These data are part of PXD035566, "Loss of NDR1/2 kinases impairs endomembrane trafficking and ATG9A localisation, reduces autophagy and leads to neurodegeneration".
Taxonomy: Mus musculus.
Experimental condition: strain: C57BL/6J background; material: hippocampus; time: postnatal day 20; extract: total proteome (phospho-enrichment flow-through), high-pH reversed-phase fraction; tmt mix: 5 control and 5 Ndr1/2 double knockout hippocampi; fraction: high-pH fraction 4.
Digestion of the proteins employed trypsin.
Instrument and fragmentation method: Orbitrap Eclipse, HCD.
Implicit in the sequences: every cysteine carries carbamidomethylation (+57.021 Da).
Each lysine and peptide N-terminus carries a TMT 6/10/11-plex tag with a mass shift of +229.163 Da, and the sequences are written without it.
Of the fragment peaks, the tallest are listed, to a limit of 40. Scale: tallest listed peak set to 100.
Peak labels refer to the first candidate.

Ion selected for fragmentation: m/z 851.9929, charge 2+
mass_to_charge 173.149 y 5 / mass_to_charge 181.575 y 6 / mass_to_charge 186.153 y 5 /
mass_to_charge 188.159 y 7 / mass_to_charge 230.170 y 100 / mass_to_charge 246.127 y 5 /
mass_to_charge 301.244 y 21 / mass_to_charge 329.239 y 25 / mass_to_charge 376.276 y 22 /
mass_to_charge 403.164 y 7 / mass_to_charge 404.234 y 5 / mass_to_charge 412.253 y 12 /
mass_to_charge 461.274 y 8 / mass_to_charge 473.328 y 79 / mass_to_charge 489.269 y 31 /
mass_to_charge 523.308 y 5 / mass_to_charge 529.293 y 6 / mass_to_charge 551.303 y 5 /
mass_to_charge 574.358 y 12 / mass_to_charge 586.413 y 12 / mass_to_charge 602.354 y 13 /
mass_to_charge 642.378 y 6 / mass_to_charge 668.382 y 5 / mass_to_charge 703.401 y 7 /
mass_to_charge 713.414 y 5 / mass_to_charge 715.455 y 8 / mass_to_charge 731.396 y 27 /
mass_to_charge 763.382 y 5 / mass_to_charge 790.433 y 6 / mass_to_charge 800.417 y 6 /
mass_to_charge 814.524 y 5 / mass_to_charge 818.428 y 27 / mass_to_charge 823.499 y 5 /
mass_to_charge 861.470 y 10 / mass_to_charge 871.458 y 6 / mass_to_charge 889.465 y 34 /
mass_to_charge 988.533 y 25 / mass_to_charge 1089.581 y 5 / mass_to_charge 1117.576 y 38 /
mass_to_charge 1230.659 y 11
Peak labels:
- 230.170: intact tag
- 301.244: a1
- 329.239: b1
- 376.276: y1
- 403.164: int. CLE
- 461.274: a2
- 473.328: y2
- 489.269: b2
- 574.358: a3
- 586.413: y3
- 602.354: b3
- 703.401: a4
- 715.455: y4
- 731.396: b4
- 790.433: a5
- 800.417: b5-H2O
- 814.524: y5
- 818.428: b5
- 861.470: a6
- 871.458: b6-H2O
- 889.465: b6
- 988.533: b7
- 1089.581: a8
- 1117.576: b8
- 1230.659: b9
Putative peptide: VCLESAVELPK (99%)
Modifications: only the fixed ones | Molecular formula: C70[13C]8H133N15[15N]2O22S | Explained intensity: 86% | Bond coverage: 10 of 10 | Observed mass: 1701.971 Da